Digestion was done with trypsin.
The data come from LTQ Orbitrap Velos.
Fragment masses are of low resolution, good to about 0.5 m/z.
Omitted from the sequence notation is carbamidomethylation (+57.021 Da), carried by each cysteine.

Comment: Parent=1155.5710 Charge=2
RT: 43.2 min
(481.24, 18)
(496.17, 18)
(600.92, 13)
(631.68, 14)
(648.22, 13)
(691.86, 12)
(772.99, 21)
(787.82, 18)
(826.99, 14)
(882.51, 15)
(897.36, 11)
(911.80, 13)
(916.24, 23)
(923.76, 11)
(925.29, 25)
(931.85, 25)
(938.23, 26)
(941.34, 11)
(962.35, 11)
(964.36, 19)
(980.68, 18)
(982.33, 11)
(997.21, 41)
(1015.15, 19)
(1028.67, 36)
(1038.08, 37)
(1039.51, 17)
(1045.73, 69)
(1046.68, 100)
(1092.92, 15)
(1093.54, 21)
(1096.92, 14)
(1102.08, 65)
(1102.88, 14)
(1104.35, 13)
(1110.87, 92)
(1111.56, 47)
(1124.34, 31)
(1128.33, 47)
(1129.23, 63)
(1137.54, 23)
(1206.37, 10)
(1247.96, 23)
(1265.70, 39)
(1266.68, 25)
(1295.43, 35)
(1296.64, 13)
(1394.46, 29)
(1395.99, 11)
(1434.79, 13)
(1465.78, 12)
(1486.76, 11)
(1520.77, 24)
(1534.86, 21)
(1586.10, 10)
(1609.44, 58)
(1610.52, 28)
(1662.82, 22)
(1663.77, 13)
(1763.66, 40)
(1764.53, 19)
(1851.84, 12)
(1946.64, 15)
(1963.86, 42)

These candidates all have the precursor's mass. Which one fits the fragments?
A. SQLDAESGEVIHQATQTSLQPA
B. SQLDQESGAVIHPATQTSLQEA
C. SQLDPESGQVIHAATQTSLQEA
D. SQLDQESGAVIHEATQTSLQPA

SQLDQESGAVIHPATQTSLQEA, choice B. Matching the b and y ions to the spectrum gives 8 for A, 19 for B, 10 for C and 12 for D.

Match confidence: very high, 99%
Assignments: 648.22 = y6 | 1295.43 = y12 | 1394.46 = y13 | 1465.78 = y14 | 1609.44 = y16 | 916.24 = b9 | 1015.15 = b10 | 1128.33 = b11 | 1662.82 = b16 | 1763.66 = b17 | 882.51 = b17 2+ | 1963.86 = b19 | 1046.68 = b20 2+ | 1110.87 = b21 2+ | 826.99 = b8-H2O | 997.21 = b10-H2O | 1946.64 = b19-NH3 | 982.33 = b19 2+ or y19-H2O 2+ | 1610.52 = y16 13C | 1663.77 = b16 13C | 1764.53 = b17 13C